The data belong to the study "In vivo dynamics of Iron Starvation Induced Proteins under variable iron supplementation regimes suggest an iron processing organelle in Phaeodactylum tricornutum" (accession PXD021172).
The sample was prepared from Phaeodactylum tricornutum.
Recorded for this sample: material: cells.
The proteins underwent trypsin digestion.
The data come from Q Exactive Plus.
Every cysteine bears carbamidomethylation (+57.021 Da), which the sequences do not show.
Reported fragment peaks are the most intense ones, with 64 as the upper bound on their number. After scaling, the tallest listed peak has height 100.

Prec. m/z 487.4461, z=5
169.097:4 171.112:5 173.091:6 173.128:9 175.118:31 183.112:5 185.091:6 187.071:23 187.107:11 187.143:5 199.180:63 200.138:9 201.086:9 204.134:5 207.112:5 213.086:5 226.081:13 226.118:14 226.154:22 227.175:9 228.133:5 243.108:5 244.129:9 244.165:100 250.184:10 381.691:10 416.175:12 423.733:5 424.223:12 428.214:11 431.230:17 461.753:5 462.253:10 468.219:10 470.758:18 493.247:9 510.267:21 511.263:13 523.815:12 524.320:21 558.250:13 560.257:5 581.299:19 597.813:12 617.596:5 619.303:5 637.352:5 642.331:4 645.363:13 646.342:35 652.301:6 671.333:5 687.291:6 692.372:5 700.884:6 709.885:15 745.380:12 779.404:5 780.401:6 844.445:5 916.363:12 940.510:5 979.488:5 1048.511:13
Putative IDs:
* LLGDKDAAENDPSKDQHNQIPK	low
Marked peaks:
244.165  y2
979.488  y8
597.813  y10²⁺
646.342  y11²⁺
431.230  y11³⁺
227.175  b2
226.154  y2-H2O
424.223  y7-NH3²⁺
199.180  a2
416.175  GDKD internal
428.214  DPSK internal
493.247  HNQI internal